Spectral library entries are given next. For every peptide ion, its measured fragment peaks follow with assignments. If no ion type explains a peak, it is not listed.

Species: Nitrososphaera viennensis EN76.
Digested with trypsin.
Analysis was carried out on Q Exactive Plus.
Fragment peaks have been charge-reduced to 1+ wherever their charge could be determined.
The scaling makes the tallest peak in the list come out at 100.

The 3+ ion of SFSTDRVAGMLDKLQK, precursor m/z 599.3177
129.102 10 y1-H2O
130.086 3 y1-NH3
147.113 4 y1
207.113 100 a2
235.108 14 b2
242.150 1 internal LQ
244.129 1 internal DK
257.160 4 y2-H2O
258.144 5 y2-NH3
275.171 5 y2
388.255 4 y3
516.349 4 y4
631.378 1 y5
744.469 2 y6
854.953 1 y15²⁺
921.440 3 b9
1474.799 5 y13
1543.833 5 y14-H2O
1561.838 43 y14
Assignment confidence: firm, 99%